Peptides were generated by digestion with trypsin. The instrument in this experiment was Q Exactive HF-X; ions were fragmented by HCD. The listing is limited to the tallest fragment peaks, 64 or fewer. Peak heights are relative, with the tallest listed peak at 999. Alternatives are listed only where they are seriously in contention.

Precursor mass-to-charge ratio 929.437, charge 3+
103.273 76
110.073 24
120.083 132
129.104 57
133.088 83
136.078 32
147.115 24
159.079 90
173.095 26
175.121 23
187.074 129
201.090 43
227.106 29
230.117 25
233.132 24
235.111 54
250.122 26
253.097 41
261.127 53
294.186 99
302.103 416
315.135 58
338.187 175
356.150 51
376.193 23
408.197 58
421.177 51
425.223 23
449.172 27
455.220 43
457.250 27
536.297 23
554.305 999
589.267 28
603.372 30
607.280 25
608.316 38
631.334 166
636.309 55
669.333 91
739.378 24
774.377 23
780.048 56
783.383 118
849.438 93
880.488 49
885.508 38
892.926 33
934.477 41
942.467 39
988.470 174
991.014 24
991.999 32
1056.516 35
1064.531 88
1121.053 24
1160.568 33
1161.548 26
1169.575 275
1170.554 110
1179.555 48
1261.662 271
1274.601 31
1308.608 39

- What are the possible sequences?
  DADFPEEVVNAYKEN(deam)GGTPWLDYR (0.98)

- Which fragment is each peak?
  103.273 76 none
110.073 24 none
120.083 132 imm F
129.104 57 none
133.088 83 none
136.078 32 imm Y
147.115 24 none
159.079 90 a2+
173.095 26 none
175.121 23 y1+
187.074 129 b2+
201.090 43 none
227.106 29 none
230.117 25 none
233.132 24 none
235.111 54 none
250.122 26 none
253.097 41 none
261.127 53 none
294.186 99 none
302.103 416 b3+
315.135 58 none
338.187 175 y2+
356.150 51 int(PEE)
376.193 23 none
408.197 58 none
421.177 51 a4+
425.223 23 y6++
449.172 27 b4+
455.220 43 int(PEEV)
457.250 27 none
536.297 23 none
554.305 999 none
589.267 28 none
603.372 30 none
607.280 25 none
608.316 38 none
631.334 166 none
636.309 55 none
669.333 91 none
739.378 24 none
774.377 23 none
780.048 56 none
783.383 118 none
849.438 93 y6+
880.488 49 none
885.508 38 none
892.926 33 y15++
934.477 41 none
942.467 39 y16++
988.470 174 none
991.014 24 none
991.999 32 y17++
1056.516 35 y18++
1064.531 88 y9+
1121.053 24 y19++
1160.568 33 y20-H2O++
1161.548 26 y10-H2O+
1169.575 275 y20++
1170.554 110 none
1179.555 48 y10+
1261.662 271 none
1274.601 31 none
1308.608 39 y11+

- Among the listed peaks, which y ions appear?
  y1, y2, y6, y9, y10, y11, y15, y16, y17, y18, y19 and y20.

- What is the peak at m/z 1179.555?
  m/z 1179.555 represents y10+, namely the last 10 residues (NGGTPWLDYR), charge 1+.